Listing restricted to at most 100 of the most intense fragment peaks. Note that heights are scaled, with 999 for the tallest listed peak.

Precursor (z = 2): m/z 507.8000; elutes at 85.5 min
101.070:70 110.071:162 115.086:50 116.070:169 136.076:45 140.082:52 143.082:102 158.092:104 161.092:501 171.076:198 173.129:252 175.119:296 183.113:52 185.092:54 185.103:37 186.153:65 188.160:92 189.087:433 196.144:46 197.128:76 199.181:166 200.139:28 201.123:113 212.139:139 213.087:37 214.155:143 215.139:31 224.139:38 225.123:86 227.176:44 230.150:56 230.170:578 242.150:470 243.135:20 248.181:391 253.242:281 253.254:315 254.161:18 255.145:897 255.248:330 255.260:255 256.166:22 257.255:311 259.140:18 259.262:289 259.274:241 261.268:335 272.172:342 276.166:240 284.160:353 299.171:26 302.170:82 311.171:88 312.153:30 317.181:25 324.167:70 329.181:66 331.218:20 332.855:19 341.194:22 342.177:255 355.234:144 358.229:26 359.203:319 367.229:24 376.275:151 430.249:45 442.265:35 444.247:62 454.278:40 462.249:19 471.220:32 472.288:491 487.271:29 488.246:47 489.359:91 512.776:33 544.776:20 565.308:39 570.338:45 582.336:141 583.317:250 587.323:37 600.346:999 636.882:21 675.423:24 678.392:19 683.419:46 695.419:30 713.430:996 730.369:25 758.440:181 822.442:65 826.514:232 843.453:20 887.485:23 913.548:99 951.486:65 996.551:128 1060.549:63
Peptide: TSIIQLSPR, probability 0.99
Chemical formula: C44H79N13O14
Calculated mass: 1013.5869 Da
Share of listed intensity explained: 57%
From protein: Obscurin-RhoGEF (MGAL_10B050380, A0A8B6D3Z8)
Position in protein: 1856-1864
Taxon: Mytilus galloprovincialis
Order not fixed by the main ion series: none
Fragment ions: 101.070 = imm(Q); 158.092 = y1-NH3; 161.092 = a2; 171.076 = b2-H2O; 173.129 = internal SI-CO; 175.119 = y1; 183.113 = internal SI-H2O; 185.092 = internal SP; 189.087 = b2; 199.181 = internal II-CO; 201.123 = internal SI; 214.155 = internal IQ-CO; 227.176 = internal II; 242.150 = internal IQ; 254.161 = y2-H2O; 255.145 = y2-NH3; 272.172 = y2; 284.160 = b3-H2O; 302.170 = b3; 311.171 = internal QLS-H2O; 329.181 = internal QLS; 341.194 = y3-H2O; 342.177 = y3-NH3; 355.234 = internal IIQ; 359.203 = y3; 442.265 = internal SIIQ; 454.278 = y4-H2O; 472.288 = y4; 582.336 = y5-H2O; 583.317 = y5-NH3; 600.346 = y5; 695.419 = y6-H2O; 713.430 = y6; 826.514 = y7; 913.548 = y8

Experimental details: The sample was obtained from Mytilus galloprovincialis. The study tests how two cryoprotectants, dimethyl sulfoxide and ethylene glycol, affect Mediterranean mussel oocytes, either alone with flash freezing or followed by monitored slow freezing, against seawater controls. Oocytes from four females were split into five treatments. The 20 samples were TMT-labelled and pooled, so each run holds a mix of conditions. Sample conditions: material: oocytes; multiplexed conditions: seawater control, DMSO 1.5 M, ethylene glycol 1.5 M, each cryoprotectant with flash freezing or monitored slow freezing; fraction: 3. The proteins were cleaved with trypsin. Spectrometer: LTQ Orbitrap Elite.